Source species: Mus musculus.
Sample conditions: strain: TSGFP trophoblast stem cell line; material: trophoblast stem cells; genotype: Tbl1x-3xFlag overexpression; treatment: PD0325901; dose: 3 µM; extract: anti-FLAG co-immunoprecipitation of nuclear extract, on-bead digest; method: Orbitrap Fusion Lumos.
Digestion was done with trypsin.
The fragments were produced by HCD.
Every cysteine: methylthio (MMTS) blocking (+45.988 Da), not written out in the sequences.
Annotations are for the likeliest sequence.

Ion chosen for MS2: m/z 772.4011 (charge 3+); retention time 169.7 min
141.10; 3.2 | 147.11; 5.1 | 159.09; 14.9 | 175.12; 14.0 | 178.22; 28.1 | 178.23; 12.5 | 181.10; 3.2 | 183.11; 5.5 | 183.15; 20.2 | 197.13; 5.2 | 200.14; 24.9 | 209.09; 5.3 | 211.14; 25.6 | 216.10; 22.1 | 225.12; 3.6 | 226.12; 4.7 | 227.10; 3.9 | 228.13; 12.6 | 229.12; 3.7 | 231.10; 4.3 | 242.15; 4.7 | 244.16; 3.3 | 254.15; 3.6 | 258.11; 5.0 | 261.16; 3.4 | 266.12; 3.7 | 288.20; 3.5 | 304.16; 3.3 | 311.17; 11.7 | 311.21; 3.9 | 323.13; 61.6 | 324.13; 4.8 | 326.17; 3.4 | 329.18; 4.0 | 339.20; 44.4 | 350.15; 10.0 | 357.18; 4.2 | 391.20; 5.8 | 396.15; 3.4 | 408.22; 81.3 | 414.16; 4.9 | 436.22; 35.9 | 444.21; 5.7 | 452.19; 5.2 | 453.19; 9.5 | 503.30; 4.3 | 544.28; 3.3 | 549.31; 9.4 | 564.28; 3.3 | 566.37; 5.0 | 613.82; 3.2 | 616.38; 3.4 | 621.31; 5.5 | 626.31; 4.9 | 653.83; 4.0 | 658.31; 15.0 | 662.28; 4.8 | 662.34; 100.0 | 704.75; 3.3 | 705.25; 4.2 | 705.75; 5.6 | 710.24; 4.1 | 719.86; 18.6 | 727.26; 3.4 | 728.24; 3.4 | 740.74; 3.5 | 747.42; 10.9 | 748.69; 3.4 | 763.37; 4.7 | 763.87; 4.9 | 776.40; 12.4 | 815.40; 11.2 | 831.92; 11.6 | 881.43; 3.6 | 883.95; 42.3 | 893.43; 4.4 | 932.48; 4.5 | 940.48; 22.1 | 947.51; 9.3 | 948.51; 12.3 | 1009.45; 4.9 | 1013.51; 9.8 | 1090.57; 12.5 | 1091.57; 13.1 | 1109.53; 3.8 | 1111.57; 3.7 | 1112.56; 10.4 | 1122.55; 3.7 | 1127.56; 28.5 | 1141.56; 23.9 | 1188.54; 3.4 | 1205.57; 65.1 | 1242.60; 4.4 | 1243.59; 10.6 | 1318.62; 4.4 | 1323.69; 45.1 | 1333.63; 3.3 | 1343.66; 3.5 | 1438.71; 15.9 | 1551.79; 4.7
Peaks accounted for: 175.12 is y1+ | 288.20 is y2+ | 503.30 is y4+ | 616.38 is y5+ | 747.42 is y6+ | 1013.51 is y8+ | 1127.56 is y9+ | 564.28 is y9++ | 613.82 is y10++ | 1323.69 is y11+ | 662.34 is y11++ | 1438.71 is y12+ | 719.86 is y12++ | 1551.79 is y13+ | 776.40 is y13++ | 883.95 is y15++ | 940.48 is y16++ | 209.09 is b2+ | 323.13 is b3+ | 436.22 is b4+ | 549.31 is b5+ | 653.83 is y11-NH3++ | 831.92 is y14-NH3++ | 181.10 is a2+ | 408.22 is a4+ | 311.17 is int(PVN) | 326.17 is int(LDP) | 329.18 is int(ISQ) | 357.18 is int(QLD) | 444.21 is int(SQLD)
Proposed peptides:
1) (pyro)-QPNIISQLDPVNEHMLNTIR, probability 99%
Modifications: cyclisation to pyroglutamate on the N-terminus
Molecular formula: C100H163N29O32S
Precursor mass error: +3.2 ppm
Matched intensity: 49%
Bond coverage: 15 of 19
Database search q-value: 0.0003
Species: Mus musculus
Observed mass: 2314.181 Da
Residues whose order the peaks leave open: Q1-P2, S6-Q7, E13-H14, N17-T18